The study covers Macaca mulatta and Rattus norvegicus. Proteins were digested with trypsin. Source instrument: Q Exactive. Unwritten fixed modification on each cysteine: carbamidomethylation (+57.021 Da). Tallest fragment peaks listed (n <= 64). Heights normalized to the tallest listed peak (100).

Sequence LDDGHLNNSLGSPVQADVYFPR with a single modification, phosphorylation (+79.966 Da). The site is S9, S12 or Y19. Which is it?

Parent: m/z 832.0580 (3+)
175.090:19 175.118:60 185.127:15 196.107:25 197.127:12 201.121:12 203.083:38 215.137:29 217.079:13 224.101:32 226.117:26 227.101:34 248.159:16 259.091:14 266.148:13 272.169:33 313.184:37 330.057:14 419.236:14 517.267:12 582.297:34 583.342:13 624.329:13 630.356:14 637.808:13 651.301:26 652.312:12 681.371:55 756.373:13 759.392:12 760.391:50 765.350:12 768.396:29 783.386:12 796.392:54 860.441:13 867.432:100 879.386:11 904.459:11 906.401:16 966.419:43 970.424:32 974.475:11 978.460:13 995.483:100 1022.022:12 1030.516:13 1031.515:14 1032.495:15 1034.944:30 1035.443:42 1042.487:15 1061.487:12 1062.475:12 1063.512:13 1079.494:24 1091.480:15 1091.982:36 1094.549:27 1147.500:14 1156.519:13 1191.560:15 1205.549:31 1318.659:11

Modification at S12 explains b9 at 966.419 and b10 at 1079.494; modification at S9 does not. Supporting ion data: y5 at 681.371, y7 at 867.432 and y8 at 995.483. Fit: S12, not Y19. The peptide is LDDGHLNNSLGS[Phospho]PVQADVYFPR; the site is S12.

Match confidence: 0.90
Ions assigned: y1 175.118, int. PV 197.127, a2 201.121, y2 272.169, y3 419.236, y4 582.297, b6 651.301, y5 681.371, y14-H3PO4²⁺ 759.392, b7 765.350, y6 796.392, y7 867.432, b8 879.386, b9 966.419, y17-NH3²⁺ 970.424, y8-NH3 978.460, y8 995.483, b10-H2O 1061.487, b10-NH3 1062.475, b10 1079.494, y9 1094.549, b12-H3PO4 1205.549